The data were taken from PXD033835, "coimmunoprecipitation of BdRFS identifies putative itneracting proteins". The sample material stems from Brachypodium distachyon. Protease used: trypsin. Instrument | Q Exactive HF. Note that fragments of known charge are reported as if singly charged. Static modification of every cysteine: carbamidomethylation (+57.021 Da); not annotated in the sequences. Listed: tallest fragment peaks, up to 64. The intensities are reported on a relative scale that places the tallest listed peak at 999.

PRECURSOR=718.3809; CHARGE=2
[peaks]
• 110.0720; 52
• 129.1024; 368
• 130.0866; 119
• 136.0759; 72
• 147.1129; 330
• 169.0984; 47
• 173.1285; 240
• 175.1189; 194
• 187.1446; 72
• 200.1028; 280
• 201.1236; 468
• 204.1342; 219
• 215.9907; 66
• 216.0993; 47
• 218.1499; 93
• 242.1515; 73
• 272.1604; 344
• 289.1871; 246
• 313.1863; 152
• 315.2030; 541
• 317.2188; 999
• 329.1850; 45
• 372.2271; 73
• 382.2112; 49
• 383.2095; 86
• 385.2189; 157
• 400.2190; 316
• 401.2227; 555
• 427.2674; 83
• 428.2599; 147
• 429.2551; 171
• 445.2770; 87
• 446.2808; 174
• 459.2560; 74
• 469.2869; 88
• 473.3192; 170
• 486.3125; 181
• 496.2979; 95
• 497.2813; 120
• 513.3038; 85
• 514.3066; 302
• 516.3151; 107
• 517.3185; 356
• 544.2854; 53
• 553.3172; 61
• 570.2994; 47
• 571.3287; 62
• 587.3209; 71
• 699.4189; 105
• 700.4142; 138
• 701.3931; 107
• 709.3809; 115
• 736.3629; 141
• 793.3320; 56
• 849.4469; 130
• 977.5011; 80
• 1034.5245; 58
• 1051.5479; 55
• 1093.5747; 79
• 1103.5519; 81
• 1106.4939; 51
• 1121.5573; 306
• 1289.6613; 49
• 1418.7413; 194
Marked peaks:
129.1024,y1-H2O
130.0866,y1-NH3
136.0759,imm. Y
147.1129,y1
201.1236,y2-NH3
218.1499,y2
315.2030,y3
385.2189,b3
459.2560,y5
587.3209,y6
709.3809,prec-H2O²⁺
736.3629,b6
849.4469,b7
977.5011,b8
1034.5245,b9
1051.5479,y10
1103.5519,b10-H2O
1121.5573,b10
1289.6613,b12
Best match: RIDSTYIQGSPAK
Confidence in the match: very strong
PTMs: none
Calculated monoisotopic mass: 1434.7467 Da
Precursor mass error: +0.4 ppm
Matched intensity: 31%
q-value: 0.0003
Protein's organism: Brachypodium distachyon
Measured neutral mass: 1434.747 Da